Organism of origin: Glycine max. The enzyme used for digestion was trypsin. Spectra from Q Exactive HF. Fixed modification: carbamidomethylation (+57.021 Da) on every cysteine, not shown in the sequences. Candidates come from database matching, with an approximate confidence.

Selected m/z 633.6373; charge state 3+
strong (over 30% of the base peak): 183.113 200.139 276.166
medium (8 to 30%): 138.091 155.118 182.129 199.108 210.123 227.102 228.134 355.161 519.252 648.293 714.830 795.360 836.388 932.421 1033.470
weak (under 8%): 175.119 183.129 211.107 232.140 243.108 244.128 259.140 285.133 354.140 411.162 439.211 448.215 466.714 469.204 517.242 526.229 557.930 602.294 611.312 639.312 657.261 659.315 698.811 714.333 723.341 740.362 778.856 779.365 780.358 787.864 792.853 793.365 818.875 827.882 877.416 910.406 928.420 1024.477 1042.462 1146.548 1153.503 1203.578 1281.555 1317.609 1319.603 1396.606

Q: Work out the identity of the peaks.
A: 276.166 is y(2); 200.139 is a(2); 795.360 is y(7); 932.421 is y(8); 199.108 is PE-CO internal; 836.388 is y(15)++; 227.102 is PE internal; 1033.470 is y(9); 648.293 is y(6); 519.252 is y(5); 355.161 is PEQ internal; 228.134 is b(2); 210.123 is b(2)-H2O; 714.830 is y(13)-NH3++; 723.341 is y(13)++; 175.119 is y(1); 1317.609 is y(12); 557.930 is y(15)+++; 1203.578 is y(11); 827.882 is y(15)-NH3++; 787.864 is y(14)++; 466.714 is y(8)++; 448.215 is y(4); 259.140 is y(2)-NH3; 877.416 is y(16)-NH3++; 659.315 is y(12)++; 602.294 is y(11)++; 1146.548 is y(10); 778.856 is y(14)-H2O++; 211.107 is b(2)-NH3; 639.312 is PEQNGL internal; 714.333 is y(13)-H2O++; 469.204 is PEQN internal; 517.242 is y(9)++; 243.108 is QN internal; 285.133 is HF internal

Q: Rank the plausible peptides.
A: QVPEQNGLTHFEAGDTR
Estimated confidence: confident, 99%